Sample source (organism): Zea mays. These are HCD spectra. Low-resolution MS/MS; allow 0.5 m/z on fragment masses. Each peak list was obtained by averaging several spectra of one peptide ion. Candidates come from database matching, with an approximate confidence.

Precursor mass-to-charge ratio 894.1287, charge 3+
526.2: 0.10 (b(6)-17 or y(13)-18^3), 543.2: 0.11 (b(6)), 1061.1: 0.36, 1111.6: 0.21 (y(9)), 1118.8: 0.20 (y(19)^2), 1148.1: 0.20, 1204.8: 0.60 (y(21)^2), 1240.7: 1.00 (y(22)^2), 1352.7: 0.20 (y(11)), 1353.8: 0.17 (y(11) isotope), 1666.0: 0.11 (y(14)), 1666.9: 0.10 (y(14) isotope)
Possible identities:
  SLADGVQ(+0.98)DEVAEIIKEDLWPNPLK, probability 85%
  SLADGVQDEVAEIIKEDLWPN(+0.98)PLK, probability 5%
Mods: deamidation on Q7; Monoisotopic mass: 2679.3643 Da; Explained intensity: 83%